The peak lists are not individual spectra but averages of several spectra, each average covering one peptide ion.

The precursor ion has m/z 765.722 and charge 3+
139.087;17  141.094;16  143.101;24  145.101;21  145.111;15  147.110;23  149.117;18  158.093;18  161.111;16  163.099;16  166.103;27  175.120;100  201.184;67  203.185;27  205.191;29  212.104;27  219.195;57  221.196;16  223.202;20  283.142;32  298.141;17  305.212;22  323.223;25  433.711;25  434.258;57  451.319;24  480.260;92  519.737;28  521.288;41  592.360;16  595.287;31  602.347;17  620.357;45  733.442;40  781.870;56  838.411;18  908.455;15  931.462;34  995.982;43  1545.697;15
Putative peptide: (itraq8)-ESVLPGGAIEGDRDDYAAR (confidence 0.99)
Modifications: an iTRAQ 8-plex tag on the N-terminus
Elemental formula: C90[13C]7H155N28[15N]O35
Calculated mass: 2294.1446 Da
Intensity explained: 59%
Backbone bonds with an ion: 9 of 18
Source protein: Aerobic glycerol-3-phosphate dehydrogenase (glpD, P13035)
Organism: Escherichia coli
Marked peaks:
139.087;17[none]  141.094;16[none]  143.101;24[none]  145.101;21[none]  145.111;15[none]  147.110;23[none]  149.117;18[none]  158.093;18[y1-NH3]  161.111;16[none]  163.099;16[none]  166.103;27[none]  175.120;100[y1]  201.184;67[none]  203.185;27[none]  205.191;29[none]  212.104;27[internal-PGG]  219.195;57[none]  221.196;16[none]  223.202;20[none]  283.142;32[internal-PGGA]  298.141;17[none]  305.212;22[tag ion]  323.223;25[none]  433.711;25[y7²⁺]  434.258;57[b1]  451.319;24[none]  480.260;92[y4]  519.737;28[y9²⁺]  521.288;41[b2]  592.360;16[a3]  595.287;31[y5]  602.347;17[b3-H2O]  620.357;45[b3]  733.442;40[b4]  781.870;56[y15²⁺]  838.411;18[y16²⁺]  908.455;15[b15²⁺]  931.462;34[y18²⁺]  995.982;43[none]  1545.697;15[y15-NH3]

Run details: Organism of origin: Escherichia coli. MS/MS fragmentation: HCD.